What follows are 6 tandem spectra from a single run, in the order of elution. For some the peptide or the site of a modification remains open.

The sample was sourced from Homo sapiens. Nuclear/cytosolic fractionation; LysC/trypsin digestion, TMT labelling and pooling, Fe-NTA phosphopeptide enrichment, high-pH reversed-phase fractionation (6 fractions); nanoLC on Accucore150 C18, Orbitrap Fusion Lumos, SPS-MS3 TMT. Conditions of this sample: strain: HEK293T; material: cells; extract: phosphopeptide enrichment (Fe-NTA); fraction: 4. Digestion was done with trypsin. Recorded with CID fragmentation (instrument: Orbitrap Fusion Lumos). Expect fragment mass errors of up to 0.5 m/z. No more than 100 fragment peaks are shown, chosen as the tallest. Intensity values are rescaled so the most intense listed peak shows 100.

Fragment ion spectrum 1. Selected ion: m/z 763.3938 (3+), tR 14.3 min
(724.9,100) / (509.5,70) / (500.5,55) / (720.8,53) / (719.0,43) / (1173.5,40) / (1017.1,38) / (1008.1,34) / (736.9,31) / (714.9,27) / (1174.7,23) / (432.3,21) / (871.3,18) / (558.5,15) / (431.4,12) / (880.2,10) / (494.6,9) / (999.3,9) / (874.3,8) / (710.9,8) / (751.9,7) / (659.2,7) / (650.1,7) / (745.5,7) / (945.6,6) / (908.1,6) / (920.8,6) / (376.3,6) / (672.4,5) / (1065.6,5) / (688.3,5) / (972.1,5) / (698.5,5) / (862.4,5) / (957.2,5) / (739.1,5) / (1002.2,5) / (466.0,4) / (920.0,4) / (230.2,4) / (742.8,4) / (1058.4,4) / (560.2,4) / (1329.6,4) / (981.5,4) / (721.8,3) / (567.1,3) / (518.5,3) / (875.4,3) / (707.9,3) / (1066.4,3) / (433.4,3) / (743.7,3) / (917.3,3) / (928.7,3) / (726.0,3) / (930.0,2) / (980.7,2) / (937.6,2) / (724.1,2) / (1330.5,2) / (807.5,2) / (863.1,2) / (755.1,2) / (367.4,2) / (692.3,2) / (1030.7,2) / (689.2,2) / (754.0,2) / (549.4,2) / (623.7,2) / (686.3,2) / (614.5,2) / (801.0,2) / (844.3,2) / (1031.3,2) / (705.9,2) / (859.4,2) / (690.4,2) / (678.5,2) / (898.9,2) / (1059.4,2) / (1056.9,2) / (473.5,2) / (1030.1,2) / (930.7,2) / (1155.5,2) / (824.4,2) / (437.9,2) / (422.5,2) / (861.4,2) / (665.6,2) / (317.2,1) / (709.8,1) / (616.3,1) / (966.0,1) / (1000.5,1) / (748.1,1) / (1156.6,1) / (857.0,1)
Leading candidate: [TMT6plex]-SDQQGEALDSS[Phospho]QK[TMT6plex]K[TMT6plex] (confidence 0.90); [TMT6plex]-SDQQGEALDS[Phospho]SQK[TMT6plex]K[TMT6plex] (confidence 0.10)
The site of the modification is ambiguous.
Mods: a TMT 6/10/11-plex tag on the N-terminus, phosphorylation on S11, a TMT 6/10/11-plex tag on K13 and a TMT 6/10/11-plex tag on K14
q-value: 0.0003
Precursor neutral mass: 2287.160 Da
Interpreted peaks (best match): 509.5 [y5-H3PO4 2+ or y9-H2O 3+] | 1173.5 [b9] | 1174.7 [b9 isotope] | 432.3 [b2] | 558.5 [y5 2+] | 431.4 [y3 2+] | 880.2 [y12-H3PO4 2+] | 874.3 [b6] | 751.9 [y10-H3PO4 2+] | 745.5 [b5] | 945.6 [b7] | 908.1 [b13-H3PO4 2+] | 376.3 [y1] | 672.4 [y7 2+] | 688.3 [b4] | 957.2 [b13 2+] | 466.0 [y4-H3PO4 2+] | 560.2 [b3] | 1329.6 [b11-H3PO4] | 567.1 [y6-H3PO4 2+] | 875.4 [b6 isotope] | 707.9 [y8 2+] | 433.4 [b2 isotope] | 937.6 [y13-H3PO4 2+] | 1330.5 [b11-H3PO4 isotope] | 689.2 [b4 isotope] | 930.7 [y4-H3PO4]

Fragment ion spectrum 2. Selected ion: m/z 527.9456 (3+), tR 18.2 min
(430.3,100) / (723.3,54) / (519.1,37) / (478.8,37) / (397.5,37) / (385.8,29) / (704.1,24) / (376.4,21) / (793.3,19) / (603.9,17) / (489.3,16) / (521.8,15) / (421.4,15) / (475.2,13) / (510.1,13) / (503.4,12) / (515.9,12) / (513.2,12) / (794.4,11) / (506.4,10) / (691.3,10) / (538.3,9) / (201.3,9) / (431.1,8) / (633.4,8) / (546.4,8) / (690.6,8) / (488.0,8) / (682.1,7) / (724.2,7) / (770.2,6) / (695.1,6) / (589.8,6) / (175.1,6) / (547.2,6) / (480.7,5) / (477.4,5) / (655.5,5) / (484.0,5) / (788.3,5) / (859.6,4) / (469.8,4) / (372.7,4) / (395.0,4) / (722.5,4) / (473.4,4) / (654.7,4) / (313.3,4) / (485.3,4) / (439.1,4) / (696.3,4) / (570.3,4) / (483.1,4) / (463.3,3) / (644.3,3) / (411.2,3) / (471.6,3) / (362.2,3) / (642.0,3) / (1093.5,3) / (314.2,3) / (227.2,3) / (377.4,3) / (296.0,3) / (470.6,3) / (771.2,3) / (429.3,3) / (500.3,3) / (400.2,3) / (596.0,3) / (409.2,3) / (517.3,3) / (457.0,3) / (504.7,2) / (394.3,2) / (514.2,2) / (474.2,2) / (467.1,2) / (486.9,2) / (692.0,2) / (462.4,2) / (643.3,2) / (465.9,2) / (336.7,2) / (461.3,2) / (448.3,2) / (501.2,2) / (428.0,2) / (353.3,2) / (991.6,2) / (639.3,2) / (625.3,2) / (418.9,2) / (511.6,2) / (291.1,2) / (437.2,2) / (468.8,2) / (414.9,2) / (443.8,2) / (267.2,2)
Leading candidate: [TMT6plex]-TS[Phospho]PQPESGIK[TMT6plex] (confidence 0.80); [TMT6plex]-T[Phospho]SPQPESGIK[TMT6plex] (confidence 0.20)
The site of the modification is ambiguous.
Precursor neutral mass: 1580.815 Da
Interpreted peaks (best match): 430.3 [y6 2+] | 723.3 [b4] | 519.1 [b7 2+] | 376.4 [y1] | 603.9 [b9 2+] | 489.3 [y2] | 421.4 [y6-H2O 2+] | 475.2 [b6 2+] | 538.3 [b8-H2O 2+] | 633.4 [y4] | 546.4 [y3] | 724.2 [b4 isotope] | 1093.5 [b8] | 377.4 [y1 isotope] | 400.2 [b2-H3PO4] | 625.3 [b4-H3PO4]

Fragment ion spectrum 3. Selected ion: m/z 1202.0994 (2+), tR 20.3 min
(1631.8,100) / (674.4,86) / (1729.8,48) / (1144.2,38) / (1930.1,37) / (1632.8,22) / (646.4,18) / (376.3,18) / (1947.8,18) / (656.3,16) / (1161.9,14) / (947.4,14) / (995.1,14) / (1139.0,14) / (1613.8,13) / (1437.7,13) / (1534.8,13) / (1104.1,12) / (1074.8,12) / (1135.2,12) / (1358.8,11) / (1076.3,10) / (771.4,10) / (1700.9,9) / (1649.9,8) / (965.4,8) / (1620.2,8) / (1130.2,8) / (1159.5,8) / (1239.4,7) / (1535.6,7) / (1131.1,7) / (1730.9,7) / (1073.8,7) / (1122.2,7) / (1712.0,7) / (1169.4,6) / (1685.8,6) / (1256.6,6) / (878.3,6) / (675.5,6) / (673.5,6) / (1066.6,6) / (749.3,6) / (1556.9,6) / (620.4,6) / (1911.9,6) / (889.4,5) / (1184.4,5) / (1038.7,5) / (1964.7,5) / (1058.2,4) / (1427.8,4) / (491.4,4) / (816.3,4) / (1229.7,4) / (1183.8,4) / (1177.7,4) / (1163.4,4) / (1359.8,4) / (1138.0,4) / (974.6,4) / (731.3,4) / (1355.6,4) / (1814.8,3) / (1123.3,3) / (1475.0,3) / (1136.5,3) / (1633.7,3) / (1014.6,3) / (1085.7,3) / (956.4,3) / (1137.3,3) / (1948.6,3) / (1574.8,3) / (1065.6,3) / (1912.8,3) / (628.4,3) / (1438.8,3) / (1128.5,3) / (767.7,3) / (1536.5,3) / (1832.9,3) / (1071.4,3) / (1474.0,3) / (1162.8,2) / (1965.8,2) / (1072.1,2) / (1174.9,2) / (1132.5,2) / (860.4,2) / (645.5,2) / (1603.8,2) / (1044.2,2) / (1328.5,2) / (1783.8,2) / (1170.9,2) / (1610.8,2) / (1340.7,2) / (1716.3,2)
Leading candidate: [TMT6plex]-SK[TMT6plex]PPPTYES[Phospho]EEEDK[TMT6plex] (confidence 0.99)
Mods: a TMT 6/10/11-plex tag on the N-terminus, a TMT 6/10/11-plex tag on K2, phosphorylation on S9 and a TMT 6/10/11-plex tag on K14
Precursor neutral mass: 2402.184 Da
Interpreted peaks: 1631.8 [y12-H3PO4] | 674.4 [b2] | 1729.8 [y12] | 1930.1 [b13-H3PO4] | 646.4 [a2] | 376.3 [y1] | 656.3 [b2-H2O] | 947.4 [y6-H3PO4] | 995.1 [y13-H3PO4 2+] | 1437.7 [y10-H3PO4] | 1534.8 [y11-H3PO4] | 1358.8 [b8] | 771.4 [b3] | 965.4 [b13-H3PO4 2+ or b5] | 1730.9 [y12 isotope] | 1685.8 [b11-H3PO4] | 675.5 [b2 isotope] | 1066.6 [b6] | 749.3 [y4] | 1556.9 [b10-H3PO4] | 620.4 [y3] | 1038.7 [a6] | 1427.8 [b9-H3PO4] | 491.4 [y2] | 1229.7 [b7] | 1359.8 [b8 isotope] | 731.3 [y4-H2O] | 1814.8 [b12-H3PO4] | 1438.8 [y10-H3PO4 isotope] | 860.4 [y5-H2O] | 1044.2 [y13 2+] | 1783.8 [b11]

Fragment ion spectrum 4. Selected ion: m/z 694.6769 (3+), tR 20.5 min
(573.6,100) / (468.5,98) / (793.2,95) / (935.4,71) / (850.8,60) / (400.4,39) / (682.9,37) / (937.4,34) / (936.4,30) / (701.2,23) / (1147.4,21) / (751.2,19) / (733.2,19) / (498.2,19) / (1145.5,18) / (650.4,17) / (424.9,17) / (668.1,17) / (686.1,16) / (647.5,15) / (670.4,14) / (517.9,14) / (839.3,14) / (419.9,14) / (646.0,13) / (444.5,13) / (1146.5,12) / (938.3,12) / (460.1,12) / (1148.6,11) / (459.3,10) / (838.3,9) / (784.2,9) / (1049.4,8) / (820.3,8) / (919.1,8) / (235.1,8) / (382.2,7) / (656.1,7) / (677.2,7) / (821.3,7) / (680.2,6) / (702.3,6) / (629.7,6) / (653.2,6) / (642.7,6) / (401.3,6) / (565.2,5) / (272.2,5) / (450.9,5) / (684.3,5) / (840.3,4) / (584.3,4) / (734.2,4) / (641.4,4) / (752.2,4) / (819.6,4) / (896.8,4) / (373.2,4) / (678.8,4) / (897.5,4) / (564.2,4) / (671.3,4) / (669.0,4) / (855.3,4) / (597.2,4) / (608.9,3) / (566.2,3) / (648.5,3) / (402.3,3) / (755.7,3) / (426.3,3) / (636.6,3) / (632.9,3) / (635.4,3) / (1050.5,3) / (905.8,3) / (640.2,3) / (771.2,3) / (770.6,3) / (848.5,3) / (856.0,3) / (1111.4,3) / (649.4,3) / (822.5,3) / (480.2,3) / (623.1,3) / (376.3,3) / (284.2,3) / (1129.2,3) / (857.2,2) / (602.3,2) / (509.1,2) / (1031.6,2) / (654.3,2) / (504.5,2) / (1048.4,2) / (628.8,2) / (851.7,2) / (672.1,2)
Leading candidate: [TMT6plex]-TS[Phospho]PSSPAPLPHQEATPR (confidence 0.75); [TMT6plex]-TSPSS[Phospho]PAPLPHQEATPR (confidence 0.20)
The site of the modification is ambiguous.
Precursor neutral mass: 2081.009 Da
Interpreted peaks (best match): 573.6 [y10 2+] | 468.5 [y8 2+] | 793.2 [y15 2+] | 935.4 [y8] | 937.4 [b7] | 936.4 [y8 isotope] | 701.2 [y6 or y13 2+] | 1147.4 [b9] | 751.2 [b5-H2O] | 498.2 [b2] | 1145.5 [y10] | 517.9 [b8 2+] | 839.3 [b7-H3PO4] | 419.9 [y7 2+] | 1146.5 [y10 isotope] | 938.3 [b7 isotope] | 1148.6 [b9 isotope] | 459.3 [y8-H2O 2+] | 838.3 [y7] | 1049.4 [b9-H3PO4] | 684.3 [y6-NH3] | 840.3 [b7-H3PO4 isotope] | 584.3 [b4-H3PO4] | 752.2 [b5-H2O isotope] | 373.2 [y3] | 855.3 [b14 2+] | 608.9 [y11 2+] | 1050.5 [b9-H3PO4 isotope] | 1048.4 [y9]

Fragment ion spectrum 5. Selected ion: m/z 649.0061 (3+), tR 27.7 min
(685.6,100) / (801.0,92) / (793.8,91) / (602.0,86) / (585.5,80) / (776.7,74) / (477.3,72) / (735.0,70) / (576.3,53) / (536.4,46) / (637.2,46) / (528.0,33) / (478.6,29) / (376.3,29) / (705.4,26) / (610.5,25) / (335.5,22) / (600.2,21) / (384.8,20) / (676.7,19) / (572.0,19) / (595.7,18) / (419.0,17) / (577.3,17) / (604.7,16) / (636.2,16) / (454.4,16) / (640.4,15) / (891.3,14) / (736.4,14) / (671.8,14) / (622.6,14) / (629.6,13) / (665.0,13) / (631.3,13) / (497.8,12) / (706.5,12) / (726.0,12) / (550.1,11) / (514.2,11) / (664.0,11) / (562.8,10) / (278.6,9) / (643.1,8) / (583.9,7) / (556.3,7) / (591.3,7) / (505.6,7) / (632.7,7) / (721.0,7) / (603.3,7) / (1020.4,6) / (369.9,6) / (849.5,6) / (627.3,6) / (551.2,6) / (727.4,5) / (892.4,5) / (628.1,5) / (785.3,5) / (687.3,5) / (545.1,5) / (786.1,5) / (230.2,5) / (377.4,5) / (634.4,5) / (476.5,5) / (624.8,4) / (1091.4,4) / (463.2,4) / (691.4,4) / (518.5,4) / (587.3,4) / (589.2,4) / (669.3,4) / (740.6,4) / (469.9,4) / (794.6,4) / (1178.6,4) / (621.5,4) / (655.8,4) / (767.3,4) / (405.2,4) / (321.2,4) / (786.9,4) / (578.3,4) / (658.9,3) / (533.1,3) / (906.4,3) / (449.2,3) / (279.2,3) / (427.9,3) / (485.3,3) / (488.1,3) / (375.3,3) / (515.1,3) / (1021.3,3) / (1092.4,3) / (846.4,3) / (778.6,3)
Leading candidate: [TMT6plex]-RTS[Phospho]LSAEDAEVTK[TMT6plex] (confidence 0.55); [TMT6plex]-RT[Phospho]SLSAEDAEVTK[TMT6plex] (confidence 0.40)
The site of the modification is ambiguous.
Precursor neutral mass: 1943.996 Da
Interpreted peaks (best match): 685.6 [b10 2+] | 585.5 [b8 2+] | 776.7 [y5 or b12-H2O 2+] | 477.3 [y2] | 735.0 [b11 2+] | 576.3 [y3] | 536.4 [b8-H3PO4 2+] | 637.2 [b3-NH3 or y10-H2O 2+] | 528.0 [b7 2+] | 376.3 [y1] | 705.4 [y4] | 335.5 [b4-H3PO4 2+] | 572.0 [b9-H3PO4 2+] | 577.3 [y3 isotope] | 636.2 [b3-H2O or b10-H3PO4 2+] | 454.4 [b6-H2O 2+] | 891.3 [y6] | 736.4 [b12-H3PO4 2+] | 706.5 [y4 isotope] | 726.0 [b11-H2O 2+] | 278.6 [b3-H3PO4 2+] | 643.1 [prec-H2O 3+] | 556.3 [b3-H3PO4] | 1020.4 [y7] | 892.4 [y6 isotope] | 785.3 [b12 2+] | 687.3 [y4-H2O] | 377.4 [y1 isotope] | 1091.4 [y8] | 463.2 [b6 2+] | 669.3 [b4-H3PO4] | 1178.6 [y9] | 767.3 [b4] | 1021.3 [y7 isotope] | 1092.4 [y8 isotope]

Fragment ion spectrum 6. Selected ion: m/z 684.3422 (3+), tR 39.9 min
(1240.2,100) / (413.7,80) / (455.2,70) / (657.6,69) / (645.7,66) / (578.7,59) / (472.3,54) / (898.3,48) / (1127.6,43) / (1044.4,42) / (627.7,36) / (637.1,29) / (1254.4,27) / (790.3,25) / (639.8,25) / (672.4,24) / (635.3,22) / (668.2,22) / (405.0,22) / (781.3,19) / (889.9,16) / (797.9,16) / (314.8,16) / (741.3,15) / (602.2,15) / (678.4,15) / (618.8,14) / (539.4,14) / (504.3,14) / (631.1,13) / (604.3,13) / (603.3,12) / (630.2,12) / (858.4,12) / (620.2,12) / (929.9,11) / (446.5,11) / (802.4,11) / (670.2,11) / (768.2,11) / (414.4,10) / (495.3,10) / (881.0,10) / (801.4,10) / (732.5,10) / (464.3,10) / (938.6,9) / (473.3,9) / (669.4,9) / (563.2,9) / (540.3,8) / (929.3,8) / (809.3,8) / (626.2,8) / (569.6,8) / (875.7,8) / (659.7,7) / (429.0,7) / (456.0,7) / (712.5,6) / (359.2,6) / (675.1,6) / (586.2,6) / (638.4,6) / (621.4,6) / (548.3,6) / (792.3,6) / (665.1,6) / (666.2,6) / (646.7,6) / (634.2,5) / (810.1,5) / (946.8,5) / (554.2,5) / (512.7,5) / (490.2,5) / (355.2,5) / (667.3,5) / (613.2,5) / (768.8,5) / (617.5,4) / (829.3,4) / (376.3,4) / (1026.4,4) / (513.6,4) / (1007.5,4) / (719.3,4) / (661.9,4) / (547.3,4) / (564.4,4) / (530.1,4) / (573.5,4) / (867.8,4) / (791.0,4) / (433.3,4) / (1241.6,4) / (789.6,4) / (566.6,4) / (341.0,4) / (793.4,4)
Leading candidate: [TMT6plex]-EMGTPLADT[Phospho]PTRPVTR (confidence 0.98)
Mods: a TMT 6/10/11-plex tag on the N-terminus and phosphorylation on T9
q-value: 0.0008
Precursor neutral mass: 2050.005 Da
Interpreted peaks: 413.7 [y7 2+] | 455.2 [y8-H3PO4 2+ or y4-NH3] | 472.3 [y4] | 1127.6 [b9-H3PO4] | 1044.4 [b8] | 790.3 [b12 2+ or b13-H3PO4 2+] | 781.3 [y14 2+ or b12-H2O 2+] | 889.9 [b15-H3PO4 2+] | 797.9 [y15-H3PO4 2+] | 314.8 [y5 2+] | 741.3 [b12-H3PO4 2+] | 678.4 [prec-H2O 3+] | 504.3 [y8 2+] | 604.3 [b9-H2O 2+] | 630.2 [b4-H2O] | 858.4 [b6] | 732.5 [y14-H3PO4 2+] | 473.3 [y4 isotope] | 359.2 [b1] | 548.3 [y10-H3PO4 2+] | 512.7 [y9-H3PO4 2+] | 490.2 [b2] | 1007.5 [y8] | 661.9 [b10 2+] | 547.3 [b3]